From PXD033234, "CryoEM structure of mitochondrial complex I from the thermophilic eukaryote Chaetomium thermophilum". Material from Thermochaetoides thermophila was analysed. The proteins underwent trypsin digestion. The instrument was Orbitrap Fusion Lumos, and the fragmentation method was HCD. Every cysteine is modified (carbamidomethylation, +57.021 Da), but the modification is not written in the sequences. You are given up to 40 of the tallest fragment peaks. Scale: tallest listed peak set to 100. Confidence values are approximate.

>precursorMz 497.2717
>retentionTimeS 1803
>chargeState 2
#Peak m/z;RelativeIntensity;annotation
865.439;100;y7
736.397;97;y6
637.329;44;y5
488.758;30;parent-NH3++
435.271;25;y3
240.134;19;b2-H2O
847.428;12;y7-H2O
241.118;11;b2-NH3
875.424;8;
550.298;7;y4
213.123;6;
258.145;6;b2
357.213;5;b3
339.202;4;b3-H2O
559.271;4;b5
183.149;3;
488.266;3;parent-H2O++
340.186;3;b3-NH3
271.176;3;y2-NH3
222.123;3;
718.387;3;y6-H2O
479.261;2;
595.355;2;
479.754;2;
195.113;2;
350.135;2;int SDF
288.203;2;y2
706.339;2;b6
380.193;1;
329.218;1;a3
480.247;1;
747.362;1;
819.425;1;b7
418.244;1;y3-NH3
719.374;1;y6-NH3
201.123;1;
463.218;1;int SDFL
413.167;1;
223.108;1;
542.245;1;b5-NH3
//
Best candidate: KEVSDFLR (almost certain, 99%)
Formula: C44H72N12O14 | Calculated monoisotopic mass: 992.5291 Da | Cleavages seen: 7 of 7 | Protein: Letm1 RBD domain-containing protein (CTHT_0073430, G0SHU7) | Observed mass: 992.529 Da | Order not fixed by the main ion series: none